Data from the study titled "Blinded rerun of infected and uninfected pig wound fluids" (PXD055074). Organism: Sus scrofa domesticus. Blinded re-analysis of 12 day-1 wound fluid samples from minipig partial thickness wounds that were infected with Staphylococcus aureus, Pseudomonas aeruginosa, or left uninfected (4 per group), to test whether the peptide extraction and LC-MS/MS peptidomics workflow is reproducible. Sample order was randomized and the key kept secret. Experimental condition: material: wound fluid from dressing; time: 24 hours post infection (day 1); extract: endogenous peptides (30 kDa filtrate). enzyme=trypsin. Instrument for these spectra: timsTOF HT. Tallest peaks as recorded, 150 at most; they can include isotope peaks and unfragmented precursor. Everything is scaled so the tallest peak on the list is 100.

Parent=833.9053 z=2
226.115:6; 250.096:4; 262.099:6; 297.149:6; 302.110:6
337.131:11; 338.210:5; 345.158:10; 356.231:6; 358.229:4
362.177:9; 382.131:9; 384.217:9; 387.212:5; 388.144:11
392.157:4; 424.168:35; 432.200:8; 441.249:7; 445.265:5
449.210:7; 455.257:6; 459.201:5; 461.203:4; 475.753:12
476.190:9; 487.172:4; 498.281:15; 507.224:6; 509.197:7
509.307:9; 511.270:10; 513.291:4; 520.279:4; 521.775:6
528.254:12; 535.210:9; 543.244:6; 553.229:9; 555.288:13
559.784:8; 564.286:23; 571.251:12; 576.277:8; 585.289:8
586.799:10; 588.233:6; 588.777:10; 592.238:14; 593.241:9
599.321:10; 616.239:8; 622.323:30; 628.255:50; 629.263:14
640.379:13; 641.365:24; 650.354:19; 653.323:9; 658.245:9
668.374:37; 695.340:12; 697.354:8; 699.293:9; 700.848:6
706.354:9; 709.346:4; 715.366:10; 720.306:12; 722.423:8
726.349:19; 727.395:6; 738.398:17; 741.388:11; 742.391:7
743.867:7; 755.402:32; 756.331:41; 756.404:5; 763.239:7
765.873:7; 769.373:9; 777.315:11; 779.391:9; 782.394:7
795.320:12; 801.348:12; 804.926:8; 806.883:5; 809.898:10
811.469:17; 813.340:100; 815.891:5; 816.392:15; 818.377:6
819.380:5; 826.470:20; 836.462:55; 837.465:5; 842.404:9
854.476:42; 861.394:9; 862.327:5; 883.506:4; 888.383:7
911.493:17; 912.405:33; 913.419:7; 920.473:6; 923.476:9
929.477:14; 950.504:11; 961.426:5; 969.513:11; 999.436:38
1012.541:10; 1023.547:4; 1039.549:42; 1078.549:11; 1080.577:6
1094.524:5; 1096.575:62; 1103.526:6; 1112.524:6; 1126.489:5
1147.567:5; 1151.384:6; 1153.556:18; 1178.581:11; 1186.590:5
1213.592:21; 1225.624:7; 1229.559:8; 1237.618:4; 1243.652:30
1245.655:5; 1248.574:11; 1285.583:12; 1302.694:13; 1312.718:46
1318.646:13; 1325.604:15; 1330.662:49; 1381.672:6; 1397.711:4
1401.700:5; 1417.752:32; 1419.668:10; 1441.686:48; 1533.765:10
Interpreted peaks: none
Proposed peptides: no reliable match
Measured neutral mass: 1665.796 Da